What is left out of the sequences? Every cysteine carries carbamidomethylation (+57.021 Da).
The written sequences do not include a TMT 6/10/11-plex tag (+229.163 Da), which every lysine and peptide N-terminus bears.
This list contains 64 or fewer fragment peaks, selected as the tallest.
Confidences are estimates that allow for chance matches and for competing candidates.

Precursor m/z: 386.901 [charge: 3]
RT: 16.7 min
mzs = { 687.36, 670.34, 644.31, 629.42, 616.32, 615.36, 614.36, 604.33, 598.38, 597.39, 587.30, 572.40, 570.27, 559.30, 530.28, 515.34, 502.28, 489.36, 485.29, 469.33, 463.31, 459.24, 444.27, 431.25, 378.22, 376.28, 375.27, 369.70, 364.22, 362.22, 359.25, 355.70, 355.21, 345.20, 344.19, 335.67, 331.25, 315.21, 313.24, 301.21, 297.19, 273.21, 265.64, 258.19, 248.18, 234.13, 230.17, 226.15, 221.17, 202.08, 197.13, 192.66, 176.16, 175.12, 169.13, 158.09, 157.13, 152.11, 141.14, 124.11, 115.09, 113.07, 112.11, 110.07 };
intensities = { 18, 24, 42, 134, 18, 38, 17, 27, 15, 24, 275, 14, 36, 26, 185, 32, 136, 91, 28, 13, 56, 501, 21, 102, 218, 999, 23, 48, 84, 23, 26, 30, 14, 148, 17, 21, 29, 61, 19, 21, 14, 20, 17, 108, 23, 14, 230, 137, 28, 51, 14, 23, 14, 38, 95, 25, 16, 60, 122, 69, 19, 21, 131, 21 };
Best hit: DNAGT[Dehydrated]IK
Certainty: 0.90
Modifications: dehydration on T5 | Molecular formula: C45[13C]8H89N11[15N]2O15 | Backbone bonds with an ion: 6 of 6 | Order taken from the database: none
Explained peaks:
| m/z | ion |
|---|---|
| 376.28 | y1 |
| 489.36 | y2 |
| 572.40 | y3 |
| 629.42 | y4 |
| 315.21 | y4++ |
| 345.20 | b1 |
| 459.24 | b2 |
| 530.28 | b3 |
| 587.30 | b4 |
| 670.34 | b5 |
| 359.25 | y1-NH3 |
| 570.27 | b4-NH3 |
| 431.25 | a2 |
| 502.28 | a3 |
| 559.30 | a4 |
| 169.13 | int T[Dehydrated]I-CO |
| 197.13 | int T[Dehydrated]I |
| 230.17 | intact tag |

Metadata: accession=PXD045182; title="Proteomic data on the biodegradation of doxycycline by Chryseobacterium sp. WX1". Source organism: Chryseobacterium sp. P567. Experimental condition: strain: WX1; material: cells; time: 24 h; medium: doxycycline degradation medium. Proteolysis: trypsin. Peptides were fragmented with HCD and the spectra were recorded on Orbitrap Exploris 480.